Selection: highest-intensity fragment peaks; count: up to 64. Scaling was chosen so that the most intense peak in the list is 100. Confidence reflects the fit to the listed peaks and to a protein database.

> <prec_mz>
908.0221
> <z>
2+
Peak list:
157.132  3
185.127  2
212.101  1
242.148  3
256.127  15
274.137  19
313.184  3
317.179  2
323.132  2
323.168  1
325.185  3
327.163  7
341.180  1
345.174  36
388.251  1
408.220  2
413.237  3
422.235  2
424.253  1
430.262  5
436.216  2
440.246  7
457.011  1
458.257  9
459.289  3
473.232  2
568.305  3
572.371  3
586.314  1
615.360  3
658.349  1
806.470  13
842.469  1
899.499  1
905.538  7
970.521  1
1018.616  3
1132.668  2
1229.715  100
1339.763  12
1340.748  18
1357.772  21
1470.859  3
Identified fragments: y4 = 388.25, y5 +A = 459.29, y6 +I = 572.37, y8 +SF = 806.47, y9 +V = 905.54, y10 +L = 1018.62, y11 +N = 1132.67, y12 +P = 1229.72, y12^2+ = 615.36, y13 +Q = 1357.77, y14 +I = 1470.86, b3 +SSV = 274.14, b4 +A = 345.17, b5 +I = 458.26, b6 +Q = 586.31, y13-18 = 1339.76, y13-17 = 1340.75, b3-18 = 256.13, b4-18 = 327.16, b5-18 = 440.25, b6-18 = 568.31, a4 = 317.18, a5 = 430.26, precursor-17^2+ = 899.50, internal AI-28 = 157.13, internal AI = 185.13, internal PN = 212.10, internal IQ = 242.15, internal AIQ = 313.18, internal PNL = 325.19, internal PNLV = 424.25, internal PNLVSF = 658.35
Suggested sequence: SSVAIQPNLVSFIAAGLK (prob. 99%)
Elemental formula: C83H139N21O24; Error: -0.3 ppm; Explained intensity: 95%; Source protein: Protein ILITYHIA (ILA, F4I893); Residues: 523-540; Measured neutral mass: 1814.030 Da; Order taken from the database: S1-V3, S11-F12, A15-K18

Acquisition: The specimen is from Arabidopsis thaliana. Sample conditions: strain: Col-0; extract: anti-YFP co-immunoprecipitate. Enzymatic digestion was performed using trypsin. The measurements were made on Q Exactive. Note that fragments of known charge are reported as if singly charged.